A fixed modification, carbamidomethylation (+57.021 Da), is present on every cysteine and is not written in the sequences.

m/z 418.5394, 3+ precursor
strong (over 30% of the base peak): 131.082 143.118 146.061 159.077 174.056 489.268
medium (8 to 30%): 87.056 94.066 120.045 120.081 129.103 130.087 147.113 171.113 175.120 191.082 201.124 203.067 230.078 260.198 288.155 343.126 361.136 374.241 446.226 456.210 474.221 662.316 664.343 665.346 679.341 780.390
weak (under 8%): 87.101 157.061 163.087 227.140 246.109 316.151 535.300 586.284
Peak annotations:
- 131.082: a2
- 159.077: b2
- 489.268: y4
- 679.341: y5
- 361.136: b4
- 129.103: y1-H2O
- 147.113: y1
- 780.390: y6
- 230.078: internal DN
- 662.316: y5-NH3
- 374.241: y3
- 343.126: b4-H2O
- 203.067: internal SD
- 260.198: y2
- 446.226: a5
- 87.056: imm N
- 130.087: y1-NH3
- 456.210: b5-H2O
- 474.221: b5
- 316.151: internal SDL
- 246.109: b3
Peptide candidates:
- SASDLTW(kyn)DNLK	0.90
PTMs: oxidation to kynurenine on W7
Formula: C53H84N14O21
Calculated mass: 1252.5935 Da
Error: +2.2 ppm
Share of listed intensity explained: 66%
Protein match: Serotransferrin (TF, P02787)

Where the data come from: Sample: Homo sapiens. Sample details: material: pulmonary fibroblasts; fraction: gel band 7; extract: silver-stained gel band, in-gel tryptic digest. Proteins were proteolysed with trypsin. Setup: Orbitrap Eclipse, HCD.